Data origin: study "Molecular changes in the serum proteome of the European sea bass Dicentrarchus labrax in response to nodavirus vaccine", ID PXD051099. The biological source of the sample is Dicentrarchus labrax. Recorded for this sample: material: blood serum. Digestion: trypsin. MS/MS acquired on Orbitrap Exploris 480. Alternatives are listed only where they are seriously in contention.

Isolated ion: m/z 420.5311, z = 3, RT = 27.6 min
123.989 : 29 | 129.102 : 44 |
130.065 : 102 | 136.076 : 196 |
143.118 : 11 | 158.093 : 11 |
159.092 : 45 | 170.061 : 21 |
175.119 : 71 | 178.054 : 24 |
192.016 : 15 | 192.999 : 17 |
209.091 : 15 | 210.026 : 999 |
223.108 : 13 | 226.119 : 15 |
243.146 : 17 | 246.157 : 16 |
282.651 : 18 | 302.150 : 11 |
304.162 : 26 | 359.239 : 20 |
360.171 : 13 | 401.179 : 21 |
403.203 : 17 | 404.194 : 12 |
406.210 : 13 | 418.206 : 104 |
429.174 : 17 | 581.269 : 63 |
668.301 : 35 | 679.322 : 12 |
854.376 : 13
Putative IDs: {"NKYWSYNER": "99%"}
Molecular formula: C57H78N16O17
Intensity explained: 31%
Source protein: Matrix metallopeptidase 30 (mmp30, A0A8C4EDA1)
Organism: Dicentrarchus labrax
Residues whose order the peaks leave open: N1-K2
Fragment assignments:
123.989 : 29 = ? | 129.102 : 44 = ? |
130.065 : 102 = ? | 136.076 : 196 = Imm-Y |
143.118 : 11 = ? | 158.093 : 11 = y1-NH3 |
159.092 : 45 = Imm-W | 170.061 : 21 = ? |
175.119 : 71 = y1 | 178.054 : 24 = ? |
192.016 : 15 = ? | 192.999 : 17 = ? |
209.091 : 15 = ? | 210.026 : 999 = ? |
223.108 : 13 = ? | 226.119 : 15 = b2-NH3 |
243.146 : 17 = b2 | 246.157 : 16 = ? |
282.651 : 18 = ? | 302.150 : 11 = ? |
304.162 : 26 = y2 | 359.239 : 20 = ? |
360.171 : 13 = ? | 401.179 : 21 = y3-NH3 |
403.203 : 17 = ? | 404.194 : 12 = ? |
406.210 : 13 = b3 | 418.206 : 104 = y3 |
429.174 : 17 = ? | 581.269 : 63 = y4 |
668.301 : 35 = y5 | 679.322 : 12 = b5 |
854.376 : 13 = y6